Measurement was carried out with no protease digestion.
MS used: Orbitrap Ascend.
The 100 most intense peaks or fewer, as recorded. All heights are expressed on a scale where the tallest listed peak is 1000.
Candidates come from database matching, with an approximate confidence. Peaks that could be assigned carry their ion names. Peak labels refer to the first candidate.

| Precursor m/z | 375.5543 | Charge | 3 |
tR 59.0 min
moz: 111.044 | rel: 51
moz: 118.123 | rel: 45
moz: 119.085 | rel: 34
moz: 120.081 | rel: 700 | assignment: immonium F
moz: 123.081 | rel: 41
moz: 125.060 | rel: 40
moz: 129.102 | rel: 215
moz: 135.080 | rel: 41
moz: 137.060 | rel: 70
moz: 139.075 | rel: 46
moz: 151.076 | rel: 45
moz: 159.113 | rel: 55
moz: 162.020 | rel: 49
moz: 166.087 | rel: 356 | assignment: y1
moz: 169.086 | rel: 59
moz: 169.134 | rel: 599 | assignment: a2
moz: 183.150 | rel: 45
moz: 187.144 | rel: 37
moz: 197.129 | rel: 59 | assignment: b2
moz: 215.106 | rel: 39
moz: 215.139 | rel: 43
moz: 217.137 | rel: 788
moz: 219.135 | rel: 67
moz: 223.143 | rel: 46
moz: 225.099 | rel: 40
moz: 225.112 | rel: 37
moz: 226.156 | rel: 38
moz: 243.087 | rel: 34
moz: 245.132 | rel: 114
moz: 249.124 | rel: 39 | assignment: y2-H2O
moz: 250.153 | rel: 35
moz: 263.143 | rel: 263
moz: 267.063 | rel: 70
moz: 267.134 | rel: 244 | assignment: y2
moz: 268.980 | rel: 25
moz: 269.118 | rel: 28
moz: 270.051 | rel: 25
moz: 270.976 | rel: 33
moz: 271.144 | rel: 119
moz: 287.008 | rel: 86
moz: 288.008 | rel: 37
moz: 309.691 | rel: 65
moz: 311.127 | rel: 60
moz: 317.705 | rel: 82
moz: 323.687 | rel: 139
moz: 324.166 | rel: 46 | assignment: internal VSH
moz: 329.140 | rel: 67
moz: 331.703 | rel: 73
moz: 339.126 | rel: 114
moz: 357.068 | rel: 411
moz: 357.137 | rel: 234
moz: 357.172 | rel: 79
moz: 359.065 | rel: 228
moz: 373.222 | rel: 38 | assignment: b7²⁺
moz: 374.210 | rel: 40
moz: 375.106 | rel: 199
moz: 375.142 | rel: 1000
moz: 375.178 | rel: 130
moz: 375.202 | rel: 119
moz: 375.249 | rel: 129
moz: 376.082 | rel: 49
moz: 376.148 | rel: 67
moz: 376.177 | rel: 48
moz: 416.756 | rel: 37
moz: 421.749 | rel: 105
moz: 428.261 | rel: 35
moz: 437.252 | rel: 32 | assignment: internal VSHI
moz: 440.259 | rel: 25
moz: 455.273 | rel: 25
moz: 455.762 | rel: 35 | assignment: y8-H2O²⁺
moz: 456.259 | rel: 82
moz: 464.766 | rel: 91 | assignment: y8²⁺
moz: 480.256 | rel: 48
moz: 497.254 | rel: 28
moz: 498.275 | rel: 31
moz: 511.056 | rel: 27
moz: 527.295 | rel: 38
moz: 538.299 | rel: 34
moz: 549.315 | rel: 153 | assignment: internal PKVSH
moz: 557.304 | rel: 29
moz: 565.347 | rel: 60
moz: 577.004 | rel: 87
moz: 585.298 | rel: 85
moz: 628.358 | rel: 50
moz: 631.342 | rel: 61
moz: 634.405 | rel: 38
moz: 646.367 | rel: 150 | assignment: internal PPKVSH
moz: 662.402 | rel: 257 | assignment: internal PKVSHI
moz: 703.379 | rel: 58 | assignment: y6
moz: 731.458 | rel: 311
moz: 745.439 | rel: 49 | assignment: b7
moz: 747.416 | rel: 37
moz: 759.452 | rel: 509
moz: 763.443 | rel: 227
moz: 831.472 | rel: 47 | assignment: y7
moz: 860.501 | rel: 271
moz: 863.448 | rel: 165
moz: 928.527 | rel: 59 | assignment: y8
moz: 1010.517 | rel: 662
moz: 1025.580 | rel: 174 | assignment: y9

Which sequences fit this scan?
VPPKVSHITF
How sure: confident